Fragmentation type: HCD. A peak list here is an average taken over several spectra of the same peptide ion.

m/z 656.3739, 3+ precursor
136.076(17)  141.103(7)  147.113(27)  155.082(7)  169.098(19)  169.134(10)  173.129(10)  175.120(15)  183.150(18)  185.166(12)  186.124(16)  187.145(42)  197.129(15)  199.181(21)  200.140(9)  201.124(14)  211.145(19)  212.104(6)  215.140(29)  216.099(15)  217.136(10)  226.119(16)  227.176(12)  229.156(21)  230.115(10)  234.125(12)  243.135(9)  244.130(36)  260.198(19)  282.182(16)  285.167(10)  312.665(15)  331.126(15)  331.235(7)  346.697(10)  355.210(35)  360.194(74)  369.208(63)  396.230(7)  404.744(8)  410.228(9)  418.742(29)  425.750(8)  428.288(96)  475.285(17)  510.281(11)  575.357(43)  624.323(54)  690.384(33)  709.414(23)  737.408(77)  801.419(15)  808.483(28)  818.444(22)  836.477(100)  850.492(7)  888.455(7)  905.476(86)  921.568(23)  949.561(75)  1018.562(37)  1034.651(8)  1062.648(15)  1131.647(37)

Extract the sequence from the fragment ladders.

Given a precursor m/z of 656.3739 and a charge of 3+, the neutral mass equals 1966.100 Da.

With water plus a proton (19.018) as the starting point, the y ladder from the C-terminus reads:
y1 147.113: +128.095 = K
y2 260.198: +113.085 = L/I
y3 331.235: +71.037 = A
y4 428.288: +97.053 = P
y5 575.357: +147.069 = F
y6 690.384: +115.027 = D
y7 818.444: +128.060 = Q
y8 905.476: +87.032 = S
y9 1018.562: +113.086 = L/I
y10 1131.647: +113.085 = L/I
Subtract the last y ion from the whole peptide (MH+): 835.46 = a gap, not read here

Stepping through the b ions from the N-terminus, beginning from a proton (1.007):
b 285.167: +284.160 = tentatively Q + R, order unknown
b 510.281: +225.114 = tentatively P + Q, order unknown
b 624.323: +114.042 = N
b 737.408: +113.085 = L/I
b 836.477: +99.069 = V
b 949.561: +113.084 = L/I
b 1062.648: +113.087 = L/I

Partial sequence: {284.160}{225.114}NLVLLSQDFPALK. Mass does not tell L from I, so L stands for either.

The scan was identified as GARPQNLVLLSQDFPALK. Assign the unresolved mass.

GAR accounts for the 284.160 gap (calc. 284.160).
PQ accounts for the 225.114 gap (calc. 225.111).
The whole peptide comes to 1966.100 Da, against 1966.100 measured.

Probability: 99%
Fragment annotation:
147.113,y1
260.198,y2
331.235,y3
428.288,y4
575.357,y5
690.384,y6
818.444,y7
905.476,y8
1018.562,y9
1131.647,y10
285.167,b3
510.281,b5
624.323,b6
312.665,b6++
737.408,b7
369.208,b7++
836.477,b8
418.742,b8++
949.561,b9
475.285,b9++
1062.648,b10
801.419,y7-NH3
888.455,y8-NH3
410.228,b8-NH3++
709.414,a7
808.483,a8
921.568,a9
1034.651,a10
141.103,int(PA-CO)
169.098,int(PA)
173.129,int(LS-CO)
199.181,int(LL-CO)
201.124,int(LS)
216.099,int(SQ)
226.119,int(PQ)
227.176,int(LL)
282.182,int(PAL)
331.126,int(SQD)